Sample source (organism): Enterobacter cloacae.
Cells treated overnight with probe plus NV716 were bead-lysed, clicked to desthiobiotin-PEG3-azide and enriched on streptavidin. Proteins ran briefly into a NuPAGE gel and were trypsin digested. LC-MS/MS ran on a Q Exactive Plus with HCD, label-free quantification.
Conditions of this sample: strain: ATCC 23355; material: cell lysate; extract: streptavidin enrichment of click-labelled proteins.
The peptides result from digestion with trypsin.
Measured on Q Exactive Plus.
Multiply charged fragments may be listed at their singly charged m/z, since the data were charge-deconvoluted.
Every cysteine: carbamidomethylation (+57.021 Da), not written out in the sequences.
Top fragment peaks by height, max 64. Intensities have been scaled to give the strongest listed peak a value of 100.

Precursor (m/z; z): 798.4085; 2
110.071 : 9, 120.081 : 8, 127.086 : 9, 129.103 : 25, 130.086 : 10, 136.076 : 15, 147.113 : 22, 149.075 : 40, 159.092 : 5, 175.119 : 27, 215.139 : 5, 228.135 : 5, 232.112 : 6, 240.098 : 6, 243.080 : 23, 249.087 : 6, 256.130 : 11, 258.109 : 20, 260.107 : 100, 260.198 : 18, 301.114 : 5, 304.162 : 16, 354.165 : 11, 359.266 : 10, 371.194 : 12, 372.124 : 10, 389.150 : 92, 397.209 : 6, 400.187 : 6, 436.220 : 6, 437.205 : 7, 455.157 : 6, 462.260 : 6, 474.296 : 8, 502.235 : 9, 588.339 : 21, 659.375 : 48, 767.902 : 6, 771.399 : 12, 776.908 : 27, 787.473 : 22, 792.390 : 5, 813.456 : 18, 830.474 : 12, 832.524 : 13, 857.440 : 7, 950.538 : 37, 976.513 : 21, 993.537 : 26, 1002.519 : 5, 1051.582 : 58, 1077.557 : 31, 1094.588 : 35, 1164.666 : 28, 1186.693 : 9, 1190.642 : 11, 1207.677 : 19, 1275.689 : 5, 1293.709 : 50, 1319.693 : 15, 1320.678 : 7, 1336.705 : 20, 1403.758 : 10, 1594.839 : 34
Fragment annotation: 260.107 (b_2) | 389.150 (b_3) | 659.375 (y_6) | 1094.588 (y_9) | 1077.557 (y_9-17) | 993.537 (y_8) | 129.103 (y_1-18) | 243.080 (b_2-17) | 147.113 (y_1) | 588.339 (y_5) | 976.513 (y_8-17) | 1336.705 (y_11) | 258.109 (internal QE) | 1207.677 (y_10) | 260.198 (y_2) | 813.456 (y_7-17) | 1319.693 (y_11-17) | 136.076 (immonium Y) | 371.194 (internal QEL) | 830.474 (y_7) | 1190.642 (y_10-17) | 372.124 (b_3-17) | 130.086 (y_1-17) | 359.266 (y_3) | 502.235 (b_4) | 474.296 (y_4) | 232.112 (a_2) | 400.187 (internal ANDV) | 240.098 (internal QE-18) | 436.220 (internal TYK[Carbamyl]) | 301.114 (internal AND) | 215.139 (internal LT)
What it could be:
- MQELTYK[Carbamyl]ANDVLK [90%]
Modified residues: carbamylation on K7 | Calculated mass: 1594.8025 Da | Cleavages seen: 11 of 12 | Protein match: Phosphoribosylaminoimidazole-succinocarboxamide synthase (purC, A0ABD0BS70) | Location: 151-163 | Taxon: Enterobacter cloacae | Neutral mass: 1594.802 Da | Stretches of unproven order: M1-Q2